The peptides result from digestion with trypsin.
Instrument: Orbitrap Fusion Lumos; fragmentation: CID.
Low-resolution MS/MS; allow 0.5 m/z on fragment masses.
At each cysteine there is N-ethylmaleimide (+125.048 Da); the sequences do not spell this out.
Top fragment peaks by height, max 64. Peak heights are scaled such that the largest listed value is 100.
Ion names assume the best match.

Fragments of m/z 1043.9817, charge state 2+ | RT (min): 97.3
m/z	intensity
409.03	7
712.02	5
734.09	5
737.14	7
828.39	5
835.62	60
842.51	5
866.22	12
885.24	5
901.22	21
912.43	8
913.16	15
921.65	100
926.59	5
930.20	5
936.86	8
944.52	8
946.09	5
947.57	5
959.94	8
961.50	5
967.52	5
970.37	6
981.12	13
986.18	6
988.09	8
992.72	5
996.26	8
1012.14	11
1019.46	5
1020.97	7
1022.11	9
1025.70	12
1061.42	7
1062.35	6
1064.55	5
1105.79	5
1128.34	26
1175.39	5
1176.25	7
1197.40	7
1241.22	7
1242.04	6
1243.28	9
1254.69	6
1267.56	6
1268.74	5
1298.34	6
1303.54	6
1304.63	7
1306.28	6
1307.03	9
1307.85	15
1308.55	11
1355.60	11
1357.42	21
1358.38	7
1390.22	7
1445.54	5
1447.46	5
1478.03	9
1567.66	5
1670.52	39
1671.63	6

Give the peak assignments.
409.03 (y(3) +AYR); 737.14 (y(6) +QEA); 866.22 (y(7) +E); 981.12 (y(8) +D); 1128.34 (y(9) +F); 1355.60 (y(11) +NI); 1670.52 (y(14) +PSM); 835.62 (y(14)(2+)); 901.22 (y(15)(2+) +M); 828.39 (b(8)-18); 1671.63 (y(14) iso1)

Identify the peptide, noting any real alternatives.
VVSMPSMNIFDEQEAAYR (confidence 99%)

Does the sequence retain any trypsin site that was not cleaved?
Missed sites: 0.

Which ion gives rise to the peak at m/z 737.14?
m/z 737.14 corresponds to y(6), i.e. the last 6 residues (QEAAYR), charge 1+.